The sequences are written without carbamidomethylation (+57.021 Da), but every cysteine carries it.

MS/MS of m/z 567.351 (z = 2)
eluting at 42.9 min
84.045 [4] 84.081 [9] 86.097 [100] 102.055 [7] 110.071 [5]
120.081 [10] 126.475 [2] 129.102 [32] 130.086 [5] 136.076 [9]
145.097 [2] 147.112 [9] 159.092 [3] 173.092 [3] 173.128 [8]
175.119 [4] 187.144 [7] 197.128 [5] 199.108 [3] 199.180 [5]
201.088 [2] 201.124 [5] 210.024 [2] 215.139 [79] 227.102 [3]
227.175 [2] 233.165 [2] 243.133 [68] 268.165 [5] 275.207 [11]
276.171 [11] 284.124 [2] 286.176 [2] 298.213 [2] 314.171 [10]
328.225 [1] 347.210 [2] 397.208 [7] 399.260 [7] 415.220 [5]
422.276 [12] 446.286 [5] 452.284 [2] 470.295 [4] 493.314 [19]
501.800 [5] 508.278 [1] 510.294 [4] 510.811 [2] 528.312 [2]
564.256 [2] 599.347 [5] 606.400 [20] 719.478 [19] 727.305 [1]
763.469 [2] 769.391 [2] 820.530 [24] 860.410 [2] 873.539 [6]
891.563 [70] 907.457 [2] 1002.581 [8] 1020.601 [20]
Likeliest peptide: LEATLLAFKK (99%)
Mods: none; Molecular formula: C54H92N12O14; Theoretical neutral mass: 1132.6856 Da; Backbone bonds with an ion: 9 of 9; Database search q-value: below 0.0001; From protein: Translation initiation factor eIF2B subunit delta (SMACR_07037, A0A8S9A0Q3); Position in protein: 175-184; Order taken from the database: none
Peaks accounted for: 147.112 y1, 275.207 y2, 422.276 y3, 493.314 y4, 606.400 y5, 719.478 y6, 820.530 y7, 891.563 y8, 446.286 y8(2+), 1020.601 y9, 510.811 y9(2+), 243.133 b2, 314.171 b3, 415.220 b4, 129.102 y1-H2O, 130.086 y1-NH3, 501.800 y9-H2O(2+), 397.208 b4-H2O, 510.294 b5-H2O, 215.139 a2, 286.176 a3, 145.097 internal-AT-CO, 173.092 internal-AT, 199.180 internal-LL-CO, 201.088 internal-EA, 227.175 internal-LL, 276.171 internal-FK, 298.213 internal-LLA, 328.225 internal-TLL, 347.210 internal-AFK, 399.260 internal-ATLL, 84.045 imm. E-H2O, 84.081 imm. K-NH3, 86.097 imm. L/I, 102.055 imm. E, 120.081 imm. F

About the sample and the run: The origin of the sample is Sordaria macrospora. Recorded for this sample: strain: R19027 (wild type); genotype: wild type; genome: PRJNA391581; material: mycelium; time: 7 days; medium: BMM liquid medium; method: trypsin digestion, pH 8. Proteins were cut into peptides with trypsin.